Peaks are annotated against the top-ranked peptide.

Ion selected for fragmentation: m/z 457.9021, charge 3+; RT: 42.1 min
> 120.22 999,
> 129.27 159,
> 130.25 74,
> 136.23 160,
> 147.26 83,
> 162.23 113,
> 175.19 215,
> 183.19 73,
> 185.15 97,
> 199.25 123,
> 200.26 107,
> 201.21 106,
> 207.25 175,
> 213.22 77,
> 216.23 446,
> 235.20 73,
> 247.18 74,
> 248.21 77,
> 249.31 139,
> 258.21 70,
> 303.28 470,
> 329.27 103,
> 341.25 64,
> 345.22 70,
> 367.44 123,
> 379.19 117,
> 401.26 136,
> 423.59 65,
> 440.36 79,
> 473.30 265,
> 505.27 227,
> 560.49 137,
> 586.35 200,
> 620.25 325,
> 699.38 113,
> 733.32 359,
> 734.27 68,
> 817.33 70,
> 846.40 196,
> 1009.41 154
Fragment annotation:
y1	175.19
y2	303.28
y4	505.27
y5	620.25
y6	733.32
y6++	367.44
y7	846.40
y7++	423.59
y8	1009.41
b2	235.20
y3-NH3	401.26
y9-H2O++	560.49
b3-H2O	345.22
imm F	120.22
y6 isotope	734.27
Peptide call: FSQYLLDSDKR - almost certain
Modified residues: none
Formula: C61H94N16O20
Calculated monoisotopic mass: 1370.6830 Da
Precursor error: +1.0 ppm
Explained intensity: 53%
Bonds covered: 8 of 10

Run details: The sample derives from Salmonella phage SPN3US. The sample: material: cells; medium: M9CA medium with glucose. Protein cleavage by trypsin. The peptides were measured on Orbitrap Fusion Lumos. Expect fragment mass errors of up to 0.5 m/z.